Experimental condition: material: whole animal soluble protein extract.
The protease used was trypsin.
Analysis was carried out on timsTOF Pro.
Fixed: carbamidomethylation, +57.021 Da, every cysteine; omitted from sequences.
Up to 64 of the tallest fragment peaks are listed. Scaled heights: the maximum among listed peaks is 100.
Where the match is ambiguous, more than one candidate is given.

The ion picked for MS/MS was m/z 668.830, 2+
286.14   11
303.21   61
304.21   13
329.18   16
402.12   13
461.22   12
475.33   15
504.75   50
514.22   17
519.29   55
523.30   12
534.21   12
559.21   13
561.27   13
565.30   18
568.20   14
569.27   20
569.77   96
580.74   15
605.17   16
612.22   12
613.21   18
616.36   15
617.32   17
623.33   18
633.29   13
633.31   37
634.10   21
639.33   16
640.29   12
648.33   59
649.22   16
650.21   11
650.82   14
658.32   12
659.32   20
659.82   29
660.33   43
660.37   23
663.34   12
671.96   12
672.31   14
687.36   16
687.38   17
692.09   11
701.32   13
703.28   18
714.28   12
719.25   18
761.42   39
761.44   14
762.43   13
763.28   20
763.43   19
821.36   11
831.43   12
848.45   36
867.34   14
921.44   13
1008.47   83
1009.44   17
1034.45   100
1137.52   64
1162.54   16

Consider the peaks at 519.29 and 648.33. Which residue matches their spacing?
Gap of 129.04 observed, consistent with residue mass 129.04 for glutamate (E).

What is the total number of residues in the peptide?
11 amino acid residues.

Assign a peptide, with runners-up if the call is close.
#1 AKECSIETDKR | 99%

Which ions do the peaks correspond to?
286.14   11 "unassigned"
303.21   61 "y2"
304.21   13 "unassigned"
329.18   16 "b3"
402.12   13 "unassigned"
461.22   12 "unassigned"
475.33   15 "unassigned"
504.75   50 "y8^2"
514.22   17 "unassigned"
519.29   55 "y4"
523.30   12 "unassigned"
534.21   12 "unassigned"
559.21   13 "b5-NH3"
561.27   13 "unassigned"
565.30   18 "unassigned"
568.20   14 "unassigned"
569.27   20 "y9^2"
569.77   96 "unassigned"
580.74   15 "unassigned"
605.17   16 "unassigned"
612.22   12 "unassigned"
613.21   18 "unassigned"
616.36   15 "unassigned"
617.32   17 "unassigned"
623.33   18 "unassigned"
633.29   13 "unassigned"
633.31   37 "y10^2"
634.10   21 "unassigned"
639.33   16 "unassigned"
640.29   12 "unassigned"
648.33   59 "y5"
649.22   16 "unassigned"
650.21   11 "unassigned"
650.82   14 "unassigned"
658.32   12 "unassigned"
659.32   20 "unassigned"
659.82   29 "parent-H2O^2"
660.33   43 "parent-NH3^2"
660.37   23 "unassigned"
663.34   12 "unassigned"
671.96   12 "unassigned"
672.31   14 "b6-NH3"
687.36   16 "unassigned"
687.38   17 "unassigned"
692.09   11 "unassigned"
701.32   13 "unassigned"
703.28   18 "unassigned"
714.28   12 "unassigned"
719.25   18 "unassigned"
761.42   39 "y6"
761.44   14 "unassigned"
762.43   13 "unassigned"
763.28   20 "unassigned"
763.43   19 "unassigned"
821.36   11 "unassigned"
831.43   12 "y7-NH3"
848.45   36 "y7"
867.34   14 "unassigned"
921.44   13 "unassigned"
1008.47   83 "y8"
1009.44   17 "unassigned"
1034.45   100 "b9"
1137.52   64 "y9"
1162.54   16 "b10"

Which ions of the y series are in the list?
y2, y4, y5, y6, y7, y8, y9 and y10.

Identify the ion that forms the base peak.
At m/z 1034.45: b9, corresponding to the first 9 residues (AKECSIETD), charge 1+.

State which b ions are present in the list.
b3, b9 and b10.

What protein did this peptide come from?
Uncharacterized protein (EDS130_LOCUS14587, A0A815MQP3, Adineta ricciae), residues 137 to 147; it is shared, with other genes numbering 5.